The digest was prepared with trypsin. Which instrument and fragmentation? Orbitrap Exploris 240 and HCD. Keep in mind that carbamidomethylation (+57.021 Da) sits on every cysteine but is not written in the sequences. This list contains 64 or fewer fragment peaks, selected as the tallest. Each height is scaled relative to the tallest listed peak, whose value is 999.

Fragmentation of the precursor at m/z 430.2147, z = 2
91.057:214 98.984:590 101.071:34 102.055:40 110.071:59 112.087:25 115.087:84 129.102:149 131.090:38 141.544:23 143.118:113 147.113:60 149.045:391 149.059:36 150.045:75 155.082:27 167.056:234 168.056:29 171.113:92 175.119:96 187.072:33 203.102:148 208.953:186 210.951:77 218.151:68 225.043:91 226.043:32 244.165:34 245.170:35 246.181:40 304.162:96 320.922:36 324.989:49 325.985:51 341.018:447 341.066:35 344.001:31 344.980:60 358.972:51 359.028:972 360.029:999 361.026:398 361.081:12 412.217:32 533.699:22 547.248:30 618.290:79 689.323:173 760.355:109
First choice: VAAAQDER
Estimated confidence: highly likely, 90%
Modified residues: none | Backbone bonds with an ion: 6 of 7 | Precursor neutral mass: 858.415 Da
Peak identities: immonium Q 101.071 | immonium E 102.055 | immonium R-NH3 112.087 | a2 143.118 | b2 171.113 | y1 175.119 | y2 304.162 | y4 547.248 | y5 618.290 | y6 689.323 | y7 760.355